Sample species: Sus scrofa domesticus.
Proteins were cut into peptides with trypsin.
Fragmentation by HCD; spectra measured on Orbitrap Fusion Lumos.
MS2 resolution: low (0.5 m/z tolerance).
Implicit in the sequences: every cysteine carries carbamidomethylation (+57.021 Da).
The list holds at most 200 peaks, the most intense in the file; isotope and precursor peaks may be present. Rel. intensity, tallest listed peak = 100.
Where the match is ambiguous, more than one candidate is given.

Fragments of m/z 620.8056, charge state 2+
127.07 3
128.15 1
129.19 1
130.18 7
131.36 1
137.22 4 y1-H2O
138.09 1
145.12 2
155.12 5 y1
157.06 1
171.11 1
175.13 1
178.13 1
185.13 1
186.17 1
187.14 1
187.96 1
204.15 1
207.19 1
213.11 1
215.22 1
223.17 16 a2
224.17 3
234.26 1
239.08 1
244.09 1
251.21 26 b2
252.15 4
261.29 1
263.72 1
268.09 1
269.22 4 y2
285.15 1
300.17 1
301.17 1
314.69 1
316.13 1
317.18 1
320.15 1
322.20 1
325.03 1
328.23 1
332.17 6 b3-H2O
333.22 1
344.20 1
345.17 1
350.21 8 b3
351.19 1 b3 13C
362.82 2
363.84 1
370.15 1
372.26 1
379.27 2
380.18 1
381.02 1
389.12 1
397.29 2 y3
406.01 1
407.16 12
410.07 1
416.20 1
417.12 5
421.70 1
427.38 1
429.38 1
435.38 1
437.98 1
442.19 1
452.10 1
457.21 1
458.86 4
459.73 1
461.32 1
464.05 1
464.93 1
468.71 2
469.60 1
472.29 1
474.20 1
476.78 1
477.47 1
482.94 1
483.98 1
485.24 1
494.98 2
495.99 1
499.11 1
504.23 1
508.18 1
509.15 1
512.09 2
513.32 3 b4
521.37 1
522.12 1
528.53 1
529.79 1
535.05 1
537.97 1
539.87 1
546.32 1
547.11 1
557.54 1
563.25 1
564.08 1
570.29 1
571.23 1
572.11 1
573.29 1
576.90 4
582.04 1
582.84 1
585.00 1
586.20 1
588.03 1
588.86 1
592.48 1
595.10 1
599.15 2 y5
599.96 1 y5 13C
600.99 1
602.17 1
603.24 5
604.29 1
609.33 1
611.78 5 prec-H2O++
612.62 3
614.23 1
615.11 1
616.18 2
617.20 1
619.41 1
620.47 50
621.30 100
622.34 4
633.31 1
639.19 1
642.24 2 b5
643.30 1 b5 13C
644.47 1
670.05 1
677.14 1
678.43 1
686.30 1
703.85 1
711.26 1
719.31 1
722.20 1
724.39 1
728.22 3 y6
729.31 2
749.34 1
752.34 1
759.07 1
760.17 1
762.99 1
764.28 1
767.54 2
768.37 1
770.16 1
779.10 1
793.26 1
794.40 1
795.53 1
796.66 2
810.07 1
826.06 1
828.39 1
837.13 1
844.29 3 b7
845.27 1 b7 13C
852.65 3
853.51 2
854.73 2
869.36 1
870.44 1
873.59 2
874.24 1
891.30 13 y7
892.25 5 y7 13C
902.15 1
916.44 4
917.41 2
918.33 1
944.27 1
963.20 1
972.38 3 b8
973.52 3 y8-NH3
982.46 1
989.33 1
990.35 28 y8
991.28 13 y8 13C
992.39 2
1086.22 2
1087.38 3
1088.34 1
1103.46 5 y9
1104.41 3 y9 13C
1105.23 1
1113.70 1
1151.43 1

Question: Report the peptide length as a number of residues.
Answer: Residue count: 10.

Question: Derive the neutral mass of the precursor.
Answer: M = (m/z − 1.00728) × 2 = 1239.597 Da.

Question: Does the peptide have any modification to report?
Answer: Yes, the following: a heavy SILAC label on K10.

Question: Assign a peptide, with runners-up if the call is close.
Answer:
1. HLVYESDQNK(+8) (prob. 0.99)

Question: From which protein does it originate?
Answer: Calumenin (CALU, A0A8D1ZIL3), residues 333 to 342 (shared; other genes: 3).

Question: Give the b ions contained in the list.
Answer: b2, b3, b4, b5, b7 and b8.

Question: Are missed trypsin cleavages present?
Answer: Missed sites: 0.